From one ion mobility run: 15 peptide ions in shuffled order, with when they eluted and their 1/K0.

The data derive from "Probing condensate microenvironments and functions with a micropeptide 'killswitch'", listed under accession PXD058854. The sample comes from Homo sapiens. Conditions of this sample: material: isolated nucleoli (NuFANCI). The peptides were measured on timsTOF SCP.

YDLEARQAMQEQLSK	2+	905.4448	28.0	1.135
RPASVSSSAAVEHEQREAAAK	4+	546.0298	12.3	0.819
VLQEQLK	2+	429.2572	16.3	0.778
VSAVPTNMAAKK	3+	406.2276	16.2	0.717
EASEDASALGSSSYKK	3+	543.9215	15.0	0.844
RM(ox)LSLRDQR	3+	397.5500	12.3	0.739
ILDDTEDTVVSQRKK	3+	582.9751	18.9	0.824
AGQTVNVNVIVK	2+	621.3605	30.8	0.929
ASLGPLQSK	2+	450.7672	21.9	0.765
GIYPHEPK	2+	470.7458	14.6	0.801
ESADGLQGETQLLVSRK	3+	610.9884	32.5	0.856
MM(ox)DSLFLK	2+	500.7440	34.7	0.841
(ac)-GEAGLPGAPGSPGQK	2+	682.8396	18.8	0.970
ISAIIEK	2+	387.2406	21.1	0.703
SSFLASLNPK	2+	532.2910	36.6	0.873